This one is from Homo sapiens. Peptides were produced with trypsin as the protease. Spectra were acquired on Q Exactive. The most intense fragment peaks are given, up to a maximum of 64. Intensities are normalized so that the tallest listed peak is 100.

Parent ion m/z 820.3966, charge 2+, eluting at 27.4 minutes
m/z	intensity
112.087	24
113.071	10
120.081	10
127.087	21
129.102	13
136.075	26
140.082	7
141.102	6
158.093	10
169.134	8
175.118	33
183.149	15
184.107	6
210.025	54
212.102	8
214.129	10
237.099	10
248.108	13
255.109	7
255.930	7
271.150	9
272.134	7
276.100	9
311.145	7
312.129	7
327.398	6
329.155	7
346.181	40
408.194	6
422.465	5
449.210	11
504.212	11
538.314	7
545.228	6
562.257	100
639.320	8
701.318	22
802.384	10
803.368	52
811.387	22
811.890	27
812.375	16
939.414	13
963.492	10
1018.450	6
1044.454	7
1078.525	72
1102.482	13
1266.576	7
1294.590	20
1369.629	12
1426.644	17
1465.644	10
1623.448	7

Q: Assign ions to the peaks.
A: 112.09 imm(R-NH3); 136.08 imm(Y); 158.09 y1-NH3; 175.12 y1; 212.10 int(GPG); 214.13 b1; 271.15 b2; 272.13 y2-NH3; 329.16 y3-NH3; 346.18 y3; 408.19 b4-NH3; 538.31 b5; 545.23 y5-NH3; 562.26 y5; 811.39 precursor-H2O++; 811.89 precursor-NH3++; 939.41 y8; 963.49 b8; 1078.53 b9; 1102.48 y9; 1294.59 b11; 1369.63 y12; 1426.64 y13; 1465.64 b13

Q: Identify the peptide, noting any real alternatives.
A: [+57.0215]-RGPGLYYVDSEGNR
Match probability: 0.90

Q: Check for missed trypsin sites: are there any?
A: Missed sites: 1, after R1.

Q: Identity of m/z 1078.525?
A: That's b9 at m/z 1078.525, in other words the first 9 residues (RGPGLYYVD), charge 1+.

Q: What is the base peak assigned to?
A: The annotation at m/z 562.257 is y5, which stands for the last 5 residues (SEGNR), charge 1+.

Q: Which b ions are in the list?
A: b1, b2, b5, b8, b9, b11 and b13.